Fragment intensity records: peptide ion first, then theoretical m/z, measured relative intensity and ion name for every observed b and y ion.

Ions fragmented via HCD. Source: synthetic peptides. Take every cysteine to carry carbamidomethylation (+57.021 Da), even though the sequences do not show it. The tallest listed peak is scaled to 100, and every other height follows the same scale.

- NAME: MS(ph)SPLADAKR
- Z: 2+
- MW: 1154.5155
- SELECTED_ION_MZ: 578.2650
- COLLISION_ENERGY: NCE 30
175.12   15 (y(1))
299.05   4 (b(2))
303.21   3 (y(2))
337.20   2 (y(6)++)
374.25   19 (y(3))
385.73   83 (y(7)++)
386.08   1 (b(3))
429.25   13 (y(8)++)
489.28   29 (y(4))
512.74   2 (y(9)++)
560.32   52 (y(5))
673.40   26 (y(6))
770.45   100 (y(7))
857.48   9 (y(8))

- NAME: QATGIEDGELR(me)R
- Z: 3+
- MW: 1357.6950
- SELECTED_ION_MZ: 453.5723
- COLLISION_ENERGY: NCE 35
175.12   28 (y(1))
200.10   4 (b(2))
229.66   18 (y(3)++)
322.70   100 (y(5)++)
380.21   21 (y(6)++)
444.73   42 (y(7)++)
458.32   2 (y(3))
501.27   24 (y(8)++)
529.78   51 (y(9)++)
580.31   39 (y(10)++)
615.83   8 (y(11)++)
644.38   4 (y(5))

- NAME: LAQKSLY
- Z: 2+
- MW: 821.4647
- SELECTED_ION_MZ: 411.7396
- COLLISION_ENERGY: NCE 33
182.08   94 (y(1))
185.13   50 (b(2))
295.17   12 (y(2))
313.19   13 (b(3))
355.20   2 (y(6)++)
382.20   3 (y(3))
441.28   6 (b(4))
510.29   100 (y(4))
528.31   56 (b(5))
638.35   30 (y(5))
641.40   6 (b(6))
709.39   50 (y(6))

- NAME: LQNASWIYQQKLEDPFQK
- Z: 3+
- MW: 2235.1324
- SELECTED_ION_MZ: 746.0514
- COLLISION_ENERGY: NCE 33
147.11   20 (y(1))
242.15   50 (b(2))
275.17   15 (y(2))
356.19   14 (b(3))
422.24   8 (y(3))
427.23   5 (b(4))
519.29   100 (y(4))
630.83   4 (y(10)++)
634.32   7 (y(5))
712.36   16 (y(11)++)
737.40   9 (b(12)++)
763.36   10 (y(6))
768.91   10 (y(12)++)
859.43   5 (b(14)++)
861.95   4 (y(13)++)
876.45   11 (y(7))
998.00   8 (y(16)++)
1004.54   12 (y(8))
1045.52   4 (b(17)++)
1132.60   10 (y(9))
1260.66   9 (y(10))
1423.72   20 (y(11))

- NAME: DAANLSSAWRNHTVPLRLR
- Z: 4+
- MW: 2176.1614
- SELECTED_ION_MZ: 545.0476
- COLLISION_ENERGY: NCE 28
175.12   2 (y(1))
187.07   35 (b(2))
258.11   11 (b(3))
327.72   1 (y(5)++)
372.15   8 (b(4))
483.28   2 (y(11)+++)
485.24   4 (b(5))
506.96   3 (y(12)+++)
535.97   15 (y(13)+++)
553.33   1 (y(9)++)
564.98   79 (y(14)+++)
602.68   46 (y(15)+++)
640.69   85 (y(16)+++)
654.44   3 (y(5))
664.37   100 (y(17)+++)
668.36   7 (b(18)+++)
688.05   2 (y(18)+++)
846.97   1 (y(14)++)

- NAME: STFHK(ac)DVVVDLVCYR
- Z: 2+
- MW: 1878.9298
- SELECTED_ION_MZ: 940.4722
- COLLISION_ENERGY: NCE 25
175.12   8 (y(1))
473.21   48 (b(4))
498.21   29 (y(3))
643.32   49 (b(5))
710.37   55 (y(5))
758.35   28 (b(6))
772.90   100 (y(12)++)
825.39   33 (y(6))
846.43   37 (y(13)++)
857.42   49 (b(7))
924.46   59 (y(7))
956.48   25 (b(8))
1023.53   55 (y(8))
1055.55   12 (b(9))
1122.60   29 (y(9))
1170.58   29 (b(10))
1237.62   87 (y(10))
1382.73   12 (b(12))
1407.73   57 (y(11))
1544.79   9 (y(12))

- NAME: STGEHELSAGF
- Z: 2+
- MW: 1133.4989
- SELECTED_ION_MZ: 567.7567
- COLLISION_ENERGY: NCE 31
166.09   100 (y(1))
189.09   11 (b(2))
223.11   84 (y(2))
294.14   6 (y(3))
485.22   5 (b(10)++)
512.21   14 (b(5))
524.24   15 (y(10)++)
641.25   38 (b(6))
754.34   31 (b(7))
841.37   27 (b(8))
912.41   17 (b(9))
946.43   7 (y(9))
969.43   35 (b(10))

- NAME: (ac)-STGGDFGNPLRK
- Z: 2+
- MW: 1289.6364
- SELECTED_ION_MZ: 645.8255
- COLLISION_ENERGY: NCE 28
147.11   9 (y(1))
231.10   3 (b(2))
288.12   16 (b(3))
303.21   15 (y(2))
345.14   9 (b(4))
416.25   45 (y(7)++)
416.30   4 (y(3))
460.17   18 (b(5))
473.76   11 (y(8)++)
502.27   19 (y(9)++)
513.35   79 (y(4))
530.78   46 (y(10)++)
581.30   100 (y(11)++)
607.24   7 (b(6))
627.39   17 (y(5))
664.26   6 (b(7))
684.42   65 (y(6))
778.30   2 (b(8))
831.48   46 (y(7))
946.51   17 (y(8))
1003.53   23 (y(9))
1060.55   32 (y(10))
1144.54   6 (b(11))
1161.60   3 (y(11))

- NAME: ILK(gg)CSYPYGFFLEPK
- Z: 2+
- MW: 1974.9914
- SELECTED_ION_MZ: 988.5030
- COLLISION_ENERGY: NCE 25
227.18   5 (b(2))
244.17   45 (y(2))
373.21   8 (y(3))
469.31   44 (b(3))
629.34   9 (b(4))
633.36   8 (y(5))
716.38   8 (b(5))
837.45   9 (y(7))
866.92   4 (b(13)++)
875.42   78 (y(13)++)
879.44   47 (b(6))
931.96   23 (y(14)++)
1097.57   100 (y(9))
1260.63   19 (y(10))
1343.65   7 (b(10))
1347.66   29 (y(11))
1490.71   7 (b(11))
1507.69   49 (y(12))
1603.80   5 (b(12))
1732.84   14 (b(13))